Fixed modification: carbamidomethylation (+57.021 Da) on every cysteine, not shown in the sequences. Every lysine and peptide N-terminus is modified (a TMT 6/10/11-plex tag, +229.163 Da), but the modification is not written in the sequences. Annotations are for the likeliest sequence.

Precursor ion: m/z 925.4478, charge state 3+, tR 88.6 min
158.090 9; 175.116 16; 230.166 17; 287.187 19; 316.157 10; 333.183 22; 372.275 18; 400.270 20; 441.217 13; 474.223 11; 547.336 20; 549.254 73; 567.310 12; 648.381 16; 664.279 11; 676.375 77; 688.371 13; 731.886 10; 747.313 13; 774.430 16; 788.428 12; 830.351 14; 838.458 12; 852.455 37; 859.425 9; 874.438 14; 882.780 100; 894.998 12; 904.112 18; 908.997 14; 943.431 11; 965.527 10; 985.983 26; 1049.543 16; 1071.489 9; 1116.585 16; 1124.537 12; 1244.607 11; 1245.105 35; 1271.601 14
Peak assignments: y1-NH3 (158.090) | y1 (175.116) | tag ion (230.166) | b1 (287.187) | y3-NH3 (316.157) | y3 (333.183) | a2 (372.275) | b2 (400.270) | b3 (547.336) | y5 (549.254) | b8²⁺ (567.310) | a4 (648.381) | y6 (664.279) | b4 (676.375) | b10²⁺ (688.371) | b11²⁺ (731.886) | y7-CH4SO (747.313) | b12²⁺ (788.428) | b13²⁺ (852.455) | prec-CH4SO³⁺ (904.112) | b14²⁺ (908.997) | b8-NH3 (1116.585)
Call: GIFEPFGRIESIQLM[+15.9949]M[+15.9949]DSETGR [0.99]
Mods: oxidation on M15 and oxidation on M16; Molecular formula: C117[13C]4H193N30[15N]O39S2; Mass error: -14.5 ppm; Intensity explained: 58%; Bond coverage: 14 of 21; From protein: RNA-binding protein 39 (Rbm39, Q8VH51); Precursor neutral mass: 2773.322 Da; Order not fixed by the main ion series: P5-R8, I9-E10, S18-E19, T20-G21

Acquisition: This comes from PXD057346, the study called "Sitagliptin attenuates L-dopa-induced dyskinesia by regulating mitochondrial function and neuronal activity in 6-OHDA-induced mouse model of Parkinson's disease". Species sampled: Mus musculus. Recorded for this sample: run type: fraction series; material: striatum; mixed conditions: vehicle + L-dopa and sitagliptin + L-dopa; fraction: fraction 09. Proteins were subjected to digestion with trypsin. The peptide ions were fragmented by HCD; the mass spectrometer was Orbitrap Exploris 240.